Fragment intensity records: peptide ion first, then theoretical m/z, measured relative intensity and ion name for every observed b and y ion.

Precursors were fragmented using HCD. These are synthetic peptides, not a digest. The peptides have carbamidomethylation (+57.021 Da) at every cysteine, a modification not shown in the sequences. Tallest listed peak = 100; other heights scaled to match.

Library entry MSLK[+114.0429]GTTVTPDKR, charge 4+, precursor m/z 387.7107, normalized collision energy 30
1. 152.111[2] <y2++>
2. 175.119[17] <y1>
3. 219.080[11] <b2>
4. 258.150[41] <y4++>
5. 287.655[2] <b4++>
6. 303.214[97] <y2>
7. 308.674[24] <y5++>
8. 358.208[5] <y6++>
9. 406.226[2] <y10+++>
10. 408.732[10] <y7++>
11. 418.241[14] <y3>
12. 459.256[5] <y8++>
13. 487.767[13] <y9++>
14. 515.294[100] <y4>
15. 608.836[4] <y10++>
16. 616.341[60] <y5>
17. 715.410[16] <y6>
18. 816.457[8] <y7>
19. 833.419[2] <b7>
20. 917.505[2] <y8>
21. 974.527[4] <y9>

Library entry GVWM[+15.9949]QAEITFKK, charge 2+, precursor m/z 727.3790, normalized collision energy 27
1. 147.113[12] <y1>
2. 157.097[4] <b2>
3. 275.208[13] <y2>
4. 343.176[18] <b3>
5. 422.276[9] <y3>
6. 490.212[10] <b4>
7. 523.324[24] <y4>
8. 556.294[16] <y9++>
9. 618.270[4] <b5>
10. 636.408[10] <y5>
11. 649.334[100] <y10++>
12. 689.308[4] <b6>
13. 698.868[4] <y11++>
14. 765.451[15] <y6>
15. 836.488[27] <y7>
16. 931.434[5] <b8>
17. 964.546[33] <y8>
18. 1032.482[3] <b9>
19. 1111.582[22] <y9>
20. 1297.661[7] <y10>

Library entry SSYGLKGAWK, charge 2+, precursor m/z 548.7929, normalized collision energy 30
1. 147.113[39] <y1>
2. 175.071[20] <b2>
3. 333.192[14] <y2>
4. 338.135[2] <b3>
5. 380.229[14] <y7++>
6. 395.156[10] <b4>
7. 404.229[3] <y3>
8. 461.251[31] <y4>
9. 461.761[77] <y8++>
10. 475.740[2] <b9++>
11. 505.277[47] <y9++>
12. 508.240[4] <b5>
13. 589.346[29] <y5>
14. 636.335[4] <b6>
15. 693.357[4] <b7>
16. 702.430[15] <y6>
17. 759.451[100] <y7>
18. 764.394[21] <b8>
19. 922.515[42] <y8>
20. 950.473[15] <b9>
21. 1009.547[4] <y9>

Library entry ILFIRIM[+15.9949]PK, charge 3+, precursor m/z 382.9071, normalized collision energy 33
1. 147.113[32] <y1>
2. 227.175[9] <b2>
3. 244.166[100] <y2>
4. 387.239[12] <y6++>
5. 391.201[7] <y3>
6. 460.773[81] <y7++>
7. 504.285[7] <y4>
8. 517.315[66] <y8++>
9. 643.429[14] <b5>
10. 660.386[11] <y5>
11. 773.470[30] <y6>
12. 920.539[15] <y7>

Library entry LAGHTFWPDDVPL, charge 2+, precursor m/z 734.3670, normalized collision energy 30
1. 132.102[3] <y1>
2. 185.128[2] <b2>
3. 229.155[100] <y2>
4. 242.150[2] <b3>
5. 328.223[2] <y3>
6. 379.209[2] <b4>
7. 480.257[4] <b5>
8. 570.759[2] <b10++>
9. 627.325[7] <b6>
10. 813.404[20] <b7>
11. 910.457[1] <b8>
12. 1025.484[1] <b9>
13. 1140.511[11] <b10>
14. 1239.579[15] <b11>

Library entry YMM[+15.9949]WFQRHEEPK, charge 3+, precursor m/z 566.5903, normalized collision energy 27
1. 147.113[8] <y1>
2. 244.166[41] <y2>
3. 295.111[11] <b2>
4. 373.208[2] <y3>
5. 398.209[3] <y6++>
6. 442.146[6] <b3>
7. 502.251[2] <y4>
8. 535.773[12] <y8++>
9. 598.760[2] <b8++>
10. 628.812[35] <y9++>
11. 639.310[2] <y5>
12. 663.281[6] <b9++>
13. 702.330[100] <y10++>
14. 727.803[35] <b10++>
15. 767.850[61] <y11++>
16. 776.329[4] <b11++>

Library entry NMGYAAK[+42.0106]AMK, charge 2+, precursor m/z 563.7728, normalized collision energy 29
1. 147.113[5] <y1>
2. 246.091[31] <b2>
3. 278.153[4] <y2>
4. 303.112[13] <b3>
5. 349.190[8] <y3>
6. 412.720[2] <y7++>
7. 506.751[2] <y9++>
8. 519.296[9] <y4>
9. 590.333[19] <y5>
10. 661.370[35] <y6>
11. 824.433[21] <y7>
12. 881.455[100] <y8>
13. 1012.495[2] <y9>

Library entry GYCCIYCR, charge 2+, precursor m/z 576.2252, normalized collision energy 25
1. 175.119[9] <y1>
2. 221.092[13] <b2>
3. 335.150[16] <y2>
4. 381.123[19] <b3>
5. 386.167[2] <y5++>
6. 466.183[100] <y6++>
7. 498.213[51] <y3>
8. 541.153[4] <b4>
9. 547.714[6] <y7++>
10. 611.297[31] <y4>
11. 654.237[5] <b5>
12. 771.328[69] <y5>
13. 817.301[2] <b6>
14. 931.358[63] <y6>

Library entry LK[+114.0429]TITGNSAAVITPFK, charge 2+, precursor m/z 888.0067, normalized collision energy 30
1. 147.113[10] <y1>
2. 294.181[10] <y2>
3. 356.229[88] <b2>
4. 391.234[100] <y3>
5. 457.277[74] <b3>
6. 492.282[91] <y4>
7. 570.361[21] <b4>
8. 605.366[34] <y5>
9. 671.409[14] <b5>
10. 704.434[18] <y6>
11. 775.471[18] <y7>
12. 846.508[8] <y8>
13. 933.540[23] <y9>
14. 1047.583[16] <y10>
15. 1104.605[69] <y11>
16. 1170.648[14] <b11>
17. 1205.652[97] <y12>
18. 1283.732[10] <b12>
19. 1318.737[51] <y13>
20. 1419.784[96] <y14>

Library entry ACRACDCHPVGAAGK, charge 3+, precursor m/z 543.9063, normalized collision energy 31
1. 147.113[16] <y1>
2. 204.134[16] <y2>
3. 232.075[2] <b2>
4. 275.171[8] <y3>
5. 300.179[28] <y7++>
6. 346.208[3] <y4>
7. 367.639[1] <b6++>
8. 368.709[8] <y8++>
9. 388.176[2] <b3>
10. 403.230[23] <y5>
11. 447.654[3] <b7++>
12. 448.724[42] <y9++>
13. 459.213[1] <b4>
14. 502.298[9] <y6>
15. 506.237[4] <y10++>
16. 516.184[47] <b8++>
17. 564.710[6] <b9++>
18. 586.253[1] <y11++>
19. 599.351[100] <y7>
20. 614.244[11] <b10++>
21. 619.244[3] <b5>
22. 642.755[17] <b11++>
23. 678.274[27] <b12++>
24. 713.792[22] <b13++>
25. 734.271[58] <b6>
26. 736.410[2] <y8>
27. 742.303[24] <b14++>
28. 894.302[31] <b7>
29. 1031.360[22] <b8>